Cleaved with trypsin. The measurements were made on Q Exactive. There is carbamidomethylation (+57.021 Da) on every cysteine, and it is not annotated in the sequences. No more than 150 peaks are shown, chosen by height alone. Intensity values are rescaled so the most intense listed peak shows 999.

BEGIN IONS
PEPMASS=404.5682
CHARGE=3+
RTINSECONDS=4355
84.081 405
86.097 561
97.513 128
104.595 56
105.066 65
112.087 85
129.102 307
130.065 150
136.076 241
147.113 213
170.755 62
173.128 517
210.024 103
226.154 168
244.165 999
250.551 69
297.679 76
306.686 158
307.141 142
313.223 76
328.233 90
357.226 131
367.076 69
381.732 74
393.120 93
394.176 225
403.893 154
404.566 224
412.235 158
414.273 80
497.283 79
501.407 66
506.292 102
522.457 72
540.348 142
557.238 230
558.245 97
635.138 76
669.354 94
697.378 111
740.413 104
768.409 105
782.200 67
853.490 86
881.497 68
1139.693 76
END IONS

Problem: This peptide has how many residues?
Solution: It contains 11 residues.

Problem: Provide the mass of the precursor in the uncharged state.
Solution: Mass (neutral) 1210.683 Da, computed as (m/z − 1.00728) × 3.

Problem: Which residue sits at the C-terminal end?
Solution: The residue is lysine (K).

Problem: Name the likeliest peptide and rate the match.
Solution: SLRPWGTAVPK
Probability: 99%
Runners-up: none in contention

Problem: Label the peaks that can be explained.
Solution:
y(1) +K 147.113
y(2) +P 244.165
y(4) +AV 414.273
y(9) 2+ 506.292
b(3) +SLR 357.226
b(6) +PWG 697.378
y(1)-H2O 129.102
y(2)-H2O 226.154
y(7)-H2O 740.413
y(9)-H2O 2+ 497.283
a(2) 173.128
parent 3+ 404.566
immonium K-NH3 84.081
immonium L/I 86.097
immonium R-NH3 112.087
Probable second peptide in the scan: ALKNLLYSCK (3+, m/z 403.89): y(2) 307.141, b(3) 313.223, y(3) 394.176, b(5) 540.348, y(4) 557.238